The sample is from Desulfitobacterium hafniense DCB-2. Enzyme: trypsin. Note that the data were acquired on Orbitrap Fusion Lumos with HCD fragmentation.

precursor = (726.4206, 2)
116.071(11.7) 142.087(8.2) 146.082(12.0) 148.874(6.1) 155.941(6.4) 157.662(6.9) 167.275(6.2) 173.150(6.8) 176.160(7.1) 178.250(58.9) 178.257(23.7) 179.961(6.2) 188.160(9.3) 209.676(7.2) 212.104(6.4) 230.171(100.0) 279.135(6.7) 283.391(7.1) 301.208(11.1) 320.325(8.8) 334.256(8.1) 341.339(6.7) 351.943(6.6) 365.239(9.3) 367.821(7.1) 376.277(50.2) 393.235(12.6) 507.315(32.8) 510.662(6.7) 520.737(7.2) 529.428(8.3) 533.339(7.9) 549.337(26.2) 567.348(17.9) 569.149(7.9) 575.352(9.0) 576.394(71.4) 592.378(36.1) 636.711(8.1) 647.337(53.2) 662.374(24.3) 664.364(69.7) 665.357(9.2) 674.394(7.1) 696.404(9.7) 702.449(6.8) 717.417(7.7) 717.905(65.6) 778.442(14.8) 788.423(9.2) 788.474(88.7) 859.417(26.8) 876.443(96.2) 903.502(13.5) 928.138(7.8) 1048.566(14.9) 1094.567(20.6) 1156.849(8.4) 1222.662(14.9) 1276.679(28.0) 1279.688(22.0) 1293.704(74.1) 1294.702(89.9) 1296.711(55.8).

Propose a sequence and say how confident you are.
[TMT6plex]-YRDPDSIK[TMT6plex]
Certainty: probable
Also possible: none close

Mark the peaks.
230.171 = tag ion, 876.443 = b5, 788.474 = y5, 576.394 = y3, 664.364 = b3, 717.905 = prec-NH3^2+, 647.337 = b3-NH3, 376.277 = y1, 859.417 = b5-NH3, 549.337 = b2, 903.502 = y6, 393.235 = b1, 365.239 = a1, 717.417 = prec-H2O^2+, 674.394 = y4-NH3

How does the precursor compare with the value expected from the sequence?
With a calculated m/z of 726.4166, the error comes to +5.6 ppm.

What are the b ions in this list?
b1, b2, b3 and b5.

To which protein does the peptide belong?
Extracellular solute-binding protein family 5 (Dhaf_3016, B8FZX8), residues 234 to 241.